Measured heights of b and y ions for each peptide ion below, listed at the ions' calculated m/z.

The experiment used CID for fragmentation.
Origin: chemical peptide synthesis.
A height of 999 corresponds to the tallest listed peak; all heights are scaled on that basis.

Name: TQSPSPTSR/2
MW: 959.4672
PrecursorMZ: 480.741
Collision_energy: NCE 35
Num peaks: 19
175.12 134 y1
230.11 448 b2
262.15 8 y2
274.15 22 y5 2+
317.15 49 b3
322.67 13 y6 2+
363.20 15 y3
366.19 133 y7 2+
414.20 46 b4
430.22 77 y8 2+
460.25 100 y4
501.23 47 b5
547.28 26 y5
598.28 37 b6
644.34 21 y6
699.33 24 b7
731.37 999 y7
786.36 71 b8
859.43 2 y8

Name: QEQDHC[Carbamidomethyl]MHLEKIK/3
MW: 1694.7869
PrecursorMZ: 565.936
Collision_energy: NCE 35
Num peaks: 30
258.11 47 b2
259.17 57 y4 2+
260.20 50 y2
319.63 9 b5 2+
384.24 41 y6 2+
386.17 17 b3
388.29 58 y3
399.65 42 b6 2+
449.76 59 y7 2+
465.17 44 b7 2+
501.19 55 b4
517.33 249 y4
529.78 314 y8 2+
533.70 166 b8 2+
590.24 50 b9 2+
598.31 999 y9 2+
630.42 143 y5
638.25 57 b5
654.76 59 b10 2+
655.82 94 y10 2+
718.81 64 b11 2+
719.85 418 y11 2+
767.48 320 y6
784.37 311 y12 2+
798.28 23 b6
898.52 30 y7
929.32 13 b7
1058.55 6 y8
1195.61 1 y9
1308.51 3 b10

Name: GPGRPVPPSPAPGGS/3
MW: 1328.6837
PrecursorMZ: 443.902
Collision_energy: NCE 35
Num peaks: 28
155.08 17 b2
163.07 6 y2
212.10 9 b3
220.09 1 y3
233.13 13 b5 2+
282.67 195 b6 2+
317.15 201 y4
331.19 999 b7 2+
368.20 37 b4
379.72 203 b8 2+
388.18 4 y5
423.24 459 b9 2+
465.26 42 b5
471.76 19 b10 2+
485.24 16 y6
507.28 543 b11 2+
555.81 85 b12 2+
564.33 620 b6
572.27 19 y7
584.32 272 b13 2+
588.31 21 y13 2+
612.83 159 b14 2+
661.38 19 b7
669.32 73 y8
758.43 1 b8
766.37 23 y9
845.46 34 b9
1013.55 1 b11

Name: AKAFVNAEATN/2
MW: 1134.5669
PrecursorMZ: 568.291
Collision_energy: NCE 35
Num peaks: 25
200.14 58 b2
234.11 249 y2
259.16 1 b5 2+
271.18 24 b3
305.15 161 y3
316.18 3 b6 2+
351.70 1 b7 2+
416.22 87 b8 2+
418.24 195 b4
434.19 238 y4
451.74 40 b9 2+
502.26 242 b10 2+
505.23 186 y5
517.31 672 b5
532.77 20 y10 2+
619.27 524 y6
631.36 178 b6
702.39 373 b7
718.34 250 y7
831.44 462 b8
865.41 62 y8
902.47 635 b9
936.44 178 y9
1003.52 999 b10
1064.54 1 y10

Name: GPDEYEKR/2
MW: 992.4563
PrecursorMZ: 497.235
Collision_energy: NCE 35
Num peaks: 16
155.08 77 b2
175.12 116 y1
270.11 292 b3
298.16 41 y4 2+
303.21 999 y2
362.68 158 y5 2+
399.15 50 b4
420.20 804 y6 2+
432.26 275 y3
468.72 495 y7 2+
562.21 51 b5
595.32 671 y4
691.26 220 b6
724.36 401 y5
819.35 130 b7
839.39 304 y6

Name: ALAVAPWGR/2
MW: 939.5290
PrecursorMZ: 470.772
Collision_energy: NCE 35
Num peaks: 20
175.12 4 y1
185.13 257 b2
232.14 15 y2
256.17 275 b3
258.14 10 y4 2+
293.66 15 y5 2+
343.19 7 y6 2+
355.23 509 b4
378.71 162 y7 2+
418.22 13 y3
426.27 752 b5
435.25 12 y8 2+
515.27 999 y4
523.32 10 b6
586.31 973 y5
685.38 326 y6
709.40 11 b7
756.42 579 y7
766.42 3 b8
869.50 1 y8

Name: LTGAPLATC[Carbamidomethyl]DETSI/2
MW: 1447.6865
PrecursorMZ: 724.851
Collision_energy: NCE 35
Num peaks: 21
215.14 12 b2
219.13 71 y2
272.16 11 b3
320.18 79 y3
343.20 221 b4
440.25 19 b5
449.22 51 y4
553.33 653 b6
564.25 108 y5
624.37 999 b7
725.42 63 b8
825.33 935 y7
885.45 176 b9
896.37 755 y8
1000.48 97 b10
1009.45 29 y9
1106.50 765 y10
1129.52 260 b11
1177.54 26 y11
1230.57 393 b12
1317.60 100 b13

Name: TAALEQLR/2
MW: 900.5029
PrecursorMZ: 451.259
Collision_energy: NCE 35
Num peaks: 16
173.09 333 b2
175.12 51 y1
244.13 287 b3
273.16 3 y4 2+
288.20 78 y2
357.21 176 b4
365.22 177 y6 2+
400.73 31 y7 2+
416.26 166 y3
486.26 59 b5
545.30 613 y4
614.31 38 b6
658.39 384 y5
727.40 53 b7
729.43 999 y6
800.46 16 y7